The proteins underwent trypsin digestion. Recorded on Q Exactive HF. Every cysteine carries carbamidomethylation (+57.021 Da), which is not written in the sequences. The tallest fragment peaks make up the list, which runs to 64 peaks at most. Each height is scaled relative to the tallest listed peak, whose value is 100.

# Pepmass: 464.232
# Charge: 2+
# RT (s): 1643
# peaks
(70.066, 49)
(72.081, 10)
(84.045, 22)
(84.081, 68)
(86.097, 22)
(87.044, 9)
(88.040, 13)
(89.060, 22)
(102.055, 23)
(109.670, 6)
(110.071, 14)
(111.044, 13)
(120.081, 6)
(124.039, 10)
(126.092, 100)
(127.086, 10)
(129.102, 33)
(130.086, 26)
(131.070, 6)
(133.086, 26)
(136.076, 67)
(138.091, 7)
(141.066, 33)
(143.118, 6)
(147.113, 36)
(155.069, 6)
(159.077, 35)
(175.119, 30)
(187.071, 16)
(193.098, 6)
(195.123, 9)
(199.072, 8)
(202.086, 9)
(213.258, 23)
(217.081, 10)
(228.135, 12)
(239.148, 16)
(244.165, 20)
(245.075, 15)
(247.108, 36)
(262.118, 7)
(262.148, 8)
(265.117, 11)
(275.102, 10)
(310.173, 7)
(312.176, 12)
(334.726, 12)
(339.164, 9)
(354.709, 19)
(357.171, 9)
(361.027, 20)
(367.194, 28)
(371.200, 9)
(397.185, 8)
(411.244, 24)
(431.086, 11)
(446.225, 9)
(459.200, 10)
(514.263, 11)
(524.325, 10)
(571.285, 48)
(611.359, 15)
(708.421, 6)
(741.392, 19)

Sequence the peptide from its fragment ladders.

Precursor m/z 464.232, charge 2+, neutral mass 926.449 Da.

y series, C-terminal end first, starting from the mass of water plus a proton (19.018):
y1 147.113: +128.095 = K
y2 310.173: +163.060 = Y
y3 367.194: +57.021 = G
y4 514.263: +147.069 = F
y5 571.285: +57.022 = G
y ion 741.392: +170.107 = a gap (could be A + V, or G + L/I, in either order)
Last y -> MH+ (whole peptide): 186.06 = a gap (could be W, or A + D, or E + G, in either order)

For the b series, read from the N-terminus and start from a proton (1.007):
b ion 187.071: +186.064 = a gap (could be W, or A + D, or E + G, in either order)
b ion 357.171: +170.100 = a gap (could be A + V, or G + L/I, in either order)

Reading, N- to C-terminus: [gap 186.064][gap 170.100]GFGYK (unresolved stretches are given as masses).

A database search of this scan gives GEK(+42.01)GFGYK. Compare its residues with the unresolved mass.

186.064: GE, 186.064 by calculation
170.100: K(+42.01), 170.106 by calculation
Peptide mass: 926.450 Da (calculated).

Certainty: almost certain
Identified fragments: imm E-H2O 84.05, imm K-NH3 84.08, imm E 102.06, imm F 120.08, imm K(ac)-NH3 126.09, y1-H2O 129.10, y1-NH3 130.09, imm Y 136.08, imm K(ac) 143.12, y1 147.11, a2 159.08, b2 187.07, int(GFG) 262.12, y2 310.17, b3-H2O 339.16, b3 357.17, y3 367.19, y6²⁺ 371.20, y4 514.26, y5 571.29, y6 741.39